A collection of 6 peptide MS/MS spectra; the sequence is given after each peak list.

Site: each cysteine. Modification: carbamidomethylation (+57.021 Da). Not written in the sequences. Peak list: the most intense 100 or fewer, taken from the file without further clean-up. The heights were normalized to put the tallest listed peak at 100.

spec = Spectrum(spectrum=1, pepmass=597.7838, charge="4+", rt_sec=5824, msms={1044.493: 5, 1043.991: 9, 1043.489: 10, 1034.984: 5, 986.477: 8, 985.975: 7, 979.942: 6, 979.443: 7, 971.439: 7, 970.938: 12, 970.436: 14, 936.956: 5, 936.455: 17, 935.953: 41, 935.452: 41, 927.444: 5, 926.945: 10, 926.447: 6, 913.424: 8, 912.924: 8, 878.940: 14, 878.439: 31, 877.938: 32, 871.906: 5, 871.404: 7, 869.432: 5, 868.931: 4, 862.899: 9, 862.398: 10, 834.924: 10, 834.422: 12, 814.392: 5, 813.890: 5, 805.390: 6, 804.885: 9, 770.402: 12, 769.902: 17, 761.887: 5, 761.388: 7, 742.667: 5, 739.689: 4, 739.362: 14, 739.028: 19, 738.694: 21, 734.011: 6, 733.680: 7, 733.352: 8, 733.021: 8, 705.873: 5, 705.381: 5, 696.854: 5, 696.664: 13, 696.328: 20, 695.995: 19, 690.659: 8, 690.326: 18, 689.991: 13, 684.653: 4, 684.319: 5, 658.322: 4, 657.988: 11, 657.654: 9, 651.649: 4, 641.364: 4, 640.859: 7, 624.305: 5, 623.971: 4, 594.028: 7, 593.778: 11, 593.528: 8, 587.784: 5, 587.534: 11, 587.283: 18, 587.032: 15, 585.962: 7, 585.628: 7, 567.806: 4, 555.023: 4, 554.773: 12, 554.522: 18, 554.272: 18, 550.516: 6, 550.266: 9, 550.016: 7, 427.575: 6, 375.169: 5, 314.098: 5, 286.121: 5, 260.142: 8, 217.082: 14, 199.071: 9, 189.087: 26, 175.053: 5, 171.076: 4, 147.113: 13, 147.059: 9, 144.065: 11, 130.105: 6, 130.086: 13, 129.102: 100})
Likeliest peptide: M(ox)KDTDNEEEIREAFRVFDK
Reliability: 90%
Close rivals: none
Bonds covered: 5 of 18
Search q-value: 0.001
Neutral mass: 2387.106 Da
Explained peaks:
- 129.102: y1-18
- 130.086: y1-17
- 130.105: y1-18 13C
- 147.113: y1
- 427.575: y10(3+)
- 593.528: parent-17(4+)
- 593.778: parent-17(4+) 13C
- 594.028: parent-17(4+) 13C2
- 640.859: y10(2+)
- 641.364: y10(2+) 13C
- 705.381: y11(2+)
- 761.388: y12-17(2+)
- 761.887: y12-17(2+) 13C
- 769.902: y12(2+)
- 770.402: y12(2+) 13C
- 834.422: y13(2+)
- 834.924: y13(2+) 13C

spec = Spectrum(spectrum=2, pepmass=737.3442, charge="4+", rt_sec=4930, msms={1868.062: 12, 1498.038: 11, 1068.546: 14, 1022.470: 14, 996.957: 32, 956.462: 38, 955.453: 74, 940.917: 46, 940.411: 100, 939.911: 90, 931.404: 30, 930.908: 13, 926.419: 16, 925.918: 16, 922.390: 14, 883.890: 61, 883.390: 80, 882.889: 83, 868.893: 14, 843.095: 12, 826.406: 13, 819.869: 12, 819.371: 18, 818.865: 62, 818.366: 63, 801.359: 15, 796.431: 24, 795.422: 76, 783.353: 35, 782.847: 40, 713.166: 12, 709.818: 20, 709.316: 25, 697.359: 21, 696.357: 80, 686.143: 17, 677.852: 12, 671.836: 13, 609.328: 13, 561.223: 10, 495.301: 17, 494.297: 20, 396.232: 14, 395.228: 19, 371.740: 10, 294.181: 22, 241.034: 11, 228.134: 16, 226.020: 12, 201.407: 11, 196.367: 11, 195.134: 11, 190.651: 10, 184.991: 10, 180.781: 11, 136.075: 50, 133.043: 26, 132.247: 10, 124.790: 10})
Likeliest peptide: YNGEWHASTRGSAFAENLCVSDVTFK
Reliability: 90%
Close rivals: none
Bonds covered: 12 of 25
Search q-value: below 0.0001
Neutral mass: 2945.348 Da
Explained peaks:
- 133.043: imm C(cam)
- 136.075: imm Y
- 228.134: int(NL)
- 294.181: y2
- 395.228: y3
- 494.297: y4
- 609.328: y5
- 696.357: y6
- 697.359: y6 13C
- 709.316: b13(2+)
- 709.818: b13(2+) 13C
- 782.847: b14(2+)
- 783.353: b14(2+) 13C
- 795.422: y7
- 796.431: y7 13C
- 818.366: b15(2+)
- 818.865: b15(2+) 13C
- 819.371: b15(2+) 13C2
- 819.869: b15(2+) 13C3
- 882.889: b16(2+)
- 883.390: b16(2+) 13C
- 883.890: b16(2+) 13C2
- 930.908: b17-18(2+)
- 931.404: b17-17(2+)
- 939.911: b17(2+)
- 940.411: b17(2+) 13C
- 940.917: b17(2+) 13C2
- 955.453: y8
- 956.462: y8 13C
- 1068.546: y9

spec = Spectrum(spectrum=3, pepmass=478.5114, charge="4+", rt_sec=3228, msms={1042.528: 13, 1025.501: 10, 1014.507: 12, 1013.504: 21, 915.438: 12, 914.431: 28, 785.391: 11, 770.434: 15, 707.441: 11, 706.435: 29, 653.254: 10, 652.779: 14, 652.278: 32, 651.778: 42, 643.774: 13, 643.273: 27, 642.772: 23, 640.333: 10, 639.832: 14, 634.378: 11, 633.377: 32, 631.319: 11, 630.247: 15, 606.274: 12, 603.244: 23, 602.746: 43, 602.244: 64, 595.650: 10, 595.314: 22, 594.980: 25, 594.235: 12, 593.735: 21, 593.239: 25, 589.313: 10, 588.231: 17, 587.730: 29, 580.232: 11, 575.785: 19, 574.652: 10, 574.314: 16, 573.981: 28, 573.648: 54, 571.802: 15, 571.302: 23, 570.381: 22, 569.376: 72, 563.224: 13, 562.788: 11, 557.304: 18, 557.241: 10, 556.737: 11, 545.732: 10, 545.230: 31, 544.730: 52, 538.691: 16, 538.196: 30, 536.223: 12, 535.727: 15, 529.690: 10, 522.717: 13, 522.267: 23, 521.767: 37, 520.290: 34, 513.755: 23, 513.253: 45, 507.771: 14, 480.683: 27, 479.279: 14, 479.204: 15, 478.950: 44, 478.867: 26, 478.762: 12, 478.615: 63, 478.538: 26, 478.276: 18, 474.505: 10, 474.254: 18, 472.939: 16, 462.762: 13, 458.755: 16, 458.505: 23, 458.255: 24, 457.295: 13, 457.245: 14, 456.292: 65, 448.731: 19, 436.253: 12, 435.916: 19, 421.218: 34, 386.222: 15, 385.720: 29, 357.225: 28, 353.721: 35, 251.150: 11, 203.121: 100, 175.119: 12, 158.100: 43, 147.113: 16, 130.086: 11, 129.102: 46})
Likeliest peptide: KNERSALNEVHLVVM(ox)R
Reliability: 99%
Close rivals: none
Bonds covered: 8 of 15
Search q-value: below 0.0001
Neutral mass: 1910.016 Da
Explained peaks:
- 175.119: y1
- 353.721: y6-64(2+)
- 357.225: y3-64
- 385.720: y6(2+)
- 386.222: y6(2+) 13C
- 421.218: y3
- 448.731: b8-17(2+)
- 456.292: y4-64
- 457.245: b8(2+)
- 457.295: y4-64 13C
- 474.254: parent-17(4+)
- 474.505: parent-17(4+) 13C
- 513.253: b9-17(2+)
- 513.755: b9-17(2+) 13C
- 520.290: y4
- 521.767: b9(2+)
- 522.267: b9(2+) 13C
- 562.788: b10-17(2+)
- 569.376: y5-64
- 570.381: y5-64 13C
- 571.302: b10(2+)
- 571.802: b10(2+) 13C
- 594.980: y15(3+)
- 595.314: y15(3+) 13C
- 595.650: y15(3+) 13C2
- 631.319: b11-17(2+)
- 633.377: y5
- 634.378: y5 13C
- 639.832: b11(2+)
- 640.333: b11(2+) 13C
- 706.435: y6-64
- 707.441: y6-64 13C
- 770.434: y6
- 1025.501: b9-17
- 1042.528: b9

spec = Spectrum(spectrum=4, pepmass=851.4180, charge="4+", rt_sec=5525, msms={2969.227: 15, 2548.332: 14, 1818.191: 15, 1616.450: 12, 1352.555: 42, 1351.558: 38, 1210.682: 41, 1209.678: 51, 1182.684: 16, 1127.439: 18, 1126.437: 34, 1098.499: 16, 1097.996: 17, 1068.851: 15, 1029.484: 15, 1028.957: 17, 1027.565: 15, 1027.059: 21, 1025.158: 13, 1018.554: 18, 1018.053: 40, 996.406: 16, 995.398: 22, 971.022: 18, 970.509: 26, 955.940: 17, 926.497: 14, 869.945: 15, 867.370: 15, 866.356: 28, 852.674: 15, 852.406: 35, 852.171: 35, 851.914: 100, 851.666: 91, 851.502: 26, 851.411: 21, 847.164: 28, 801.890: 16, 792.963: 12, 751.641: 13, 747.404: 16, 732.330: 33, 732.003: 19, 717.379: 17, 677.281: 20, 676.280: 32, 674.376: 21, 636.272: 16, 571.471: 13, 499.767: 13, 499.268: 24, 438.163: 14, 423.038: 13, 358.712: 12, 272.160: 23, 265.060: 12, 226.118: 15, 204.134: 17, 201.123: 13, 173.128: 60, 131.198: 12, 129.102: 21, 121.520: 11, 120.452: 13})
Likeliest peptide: SIAIMRPNNLVHFTESKLPQMETEGMDEGK
Reliability: 90%
Close rivals: none
Bonds covered: 12 of 29
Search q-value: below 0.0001
Neutral mass: 3401.643 Da
Explained peaks:
- 129.102: y1-18
- 173.128: a2
- 201.123: b2
- 204.134: y2
- 226.118: int(PQ)
- 272.160: b3
- 499.268: b9(2+)
- 499.767: b9(2+) 13C
- 636.272: y6
- 676.280: y12(2+)
- 732.003: y19(3+)
- 747.404: b13(2+)
- 847.164: parent-17(4+)
- 866.356: y8
- 995.398: y9
- 996.406: y9 13C
- 1018.053: b18-17(2+)
- 1018.554: b18-17(2+) 13C
- 1028.957: y18(2+)
- 1126.437: y10
- 1127.439: y10 13C
- 1209.678: b11
- 1210.682: b11 13C
- 1351.558: y12
- 1352.555: y12 13C

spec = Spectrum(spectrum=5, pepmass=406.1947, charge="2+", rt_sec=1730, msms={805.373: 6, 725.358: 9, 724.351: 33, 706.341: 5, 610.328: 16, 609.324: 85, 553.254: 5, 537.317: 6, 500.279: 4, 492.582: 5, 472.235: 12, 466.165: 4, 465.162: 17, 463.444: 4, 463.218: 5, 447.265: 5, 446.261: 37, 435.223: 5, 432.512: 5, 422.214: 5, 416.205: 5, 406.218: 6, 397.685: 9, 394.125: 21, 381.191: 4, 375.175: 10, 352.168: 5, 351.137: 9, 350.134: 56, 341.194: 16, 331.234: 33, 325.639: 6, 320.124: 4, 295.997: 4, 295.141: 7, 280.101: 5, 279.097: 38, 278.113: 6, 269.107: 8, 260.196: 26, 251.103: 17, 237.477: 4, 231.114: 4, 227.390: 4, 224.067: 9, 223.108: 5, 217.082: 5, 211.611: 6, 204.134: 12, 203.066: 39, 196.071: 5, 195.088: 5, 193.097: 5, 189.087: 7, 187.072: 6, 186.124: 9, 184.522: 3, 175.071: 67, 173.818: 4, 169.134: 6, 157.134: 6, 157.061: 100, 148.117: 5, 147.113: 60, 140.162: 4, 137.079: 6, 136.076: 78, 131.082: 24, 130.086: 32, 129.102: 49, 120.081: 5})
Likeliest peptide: SDYDAIK
Reliability: 99%
Close rivals: none
Bonds covered: 6 of 6
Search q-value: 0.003
Neutral mass: 810.375 Da
Explained peaks:
- 129.102: y1-18
- 130.086: y1-17
- 136.076: imm Y
- 137.079: imm Y 13C
- 147.113: y1
- 148.117: y1 13C
- 175.071: a2
- 187.072: int(DA)
- 203.066: b2
- 251.103: int(DY-28)
- 260.196: y2
- 279.097: int(DY)
- 280.101: int(DY) 13C
- 331.234: y3
- 350.134: int(YDA)
- 351.137: int(YDA) 13C
- 394.125: int(DYD)
- 397.685: parent-17(2+)
- 446.261: y4
- 447.265: y4 13C
- 463.218: int(YDAI)
- 465.162: int(DYDA)
- 466.165: int(DYDA) 13C
- 609.324: y5
- 610.328: y5 13C
- 706.341: y6-18
- 724.351: y6
- 725.358: y6 13C

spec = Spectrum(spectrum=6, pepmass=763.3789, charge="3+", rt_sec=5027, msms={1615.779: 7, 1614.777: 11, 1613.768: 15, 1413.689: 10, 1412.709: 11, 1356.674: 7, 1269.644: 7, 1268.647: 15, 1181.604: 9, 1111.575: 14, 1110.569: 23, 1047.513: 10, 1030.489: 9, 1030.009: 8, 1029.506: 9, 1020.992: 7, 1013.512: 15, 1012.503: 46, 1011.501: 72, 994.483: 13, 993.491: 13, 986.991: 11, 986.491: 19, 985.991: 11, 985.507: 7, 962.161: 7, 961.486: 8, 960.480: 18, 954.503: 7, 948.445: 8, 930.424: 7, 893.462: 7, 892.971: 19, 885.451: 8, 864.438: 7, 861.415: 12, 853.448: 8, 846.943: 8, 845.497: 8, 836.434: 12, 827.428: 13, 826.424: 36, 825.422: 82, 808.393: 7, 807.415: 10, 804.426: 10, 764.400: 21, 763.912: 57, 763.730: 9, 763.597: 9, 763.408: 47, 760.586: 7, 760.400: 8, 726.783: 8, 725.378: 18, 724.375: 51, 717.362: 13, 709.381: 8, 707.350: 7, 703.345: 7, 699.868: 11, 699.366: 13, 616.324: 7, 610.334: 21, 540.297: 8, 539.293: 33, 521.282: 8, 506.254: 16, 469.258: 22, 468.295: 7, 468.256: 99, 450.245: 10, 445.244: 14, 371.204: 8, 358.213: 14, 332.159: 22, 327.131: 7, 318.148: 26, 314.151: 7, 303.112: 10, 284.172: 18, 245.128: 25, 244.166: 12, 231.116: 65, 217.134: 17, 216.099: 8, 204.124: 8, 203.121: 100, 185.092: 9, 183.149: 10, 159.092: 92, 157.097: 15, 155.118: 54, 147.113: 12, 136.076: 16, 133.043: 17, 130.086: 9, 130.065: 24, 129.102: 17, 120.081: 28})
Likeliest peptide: VMSPFLSNGSSAVWTNAAPSHK
Reliability: 99%
Close rivals: none
Bonds covered: 15 of 21
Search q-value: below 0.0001
Neutral mass: 2287.115 Da
Explained peaks:
- 120.081: imm F
- 129.102: y1-18
- 130.086: y1-17
- 147.113: y1
- 157.097: int(SP-28)
- 159.092: imm W
- 185.092: int(SP)
- 203.121: a2
- 204.124: a2 13C
- 216.099: int(TN)
- 217.134: int(PF-28)
- 231.116: b2
- 245.128: int(PF)
- 284.172: y2
- 314.151: int(SPF-18)
- 318.148: b3
- 332.159: int(SPF)
- 358.213: int(PFL)
- 371.204: y3
- 445.244: int(SPFL)
- 450.245: y4-18
- 468.256: y4
- 469.258: y4 13C
- 506.254: y9(2+)
- 521.282: y5-18
- 539.293: y5
- 540.297: y5 13C
- 610.334: y6
- 707.350: y7-17
- 724.375: y7
- 725.378: y7 13C
- 807.415: y8-18
- 808.393: y8-17
- 825.422: y8
- 826.424: y8 13C
- 827.428: y8 13C2
- 985.991: y19(2+)
- 986.491: y19(2+) 13C
- 986.991: y19(2+) 13C2
- 993.491: y9-18
- 994.483: y9-17
- 1011.501: y9
- 1012.503: y9 13C
- 1013.512: y9 13C2
- 1020.992: y20-17(2+)
- 1029.506: y20(2+)
- 1030.009: y20(2+) 13C
- 1110.569: y10
- 1111.575: y10 13C
- 1181.604: y11
- 1268.647: y12
- 1269.644: y12 13C
- 1613.768: y16
- 1614.777: y16 13C
- 1615.779: y16 13C2

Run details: Digestion was done with trypsin. Fragment spectra were generated by HCD and measured on Orbitrap Exploris 480.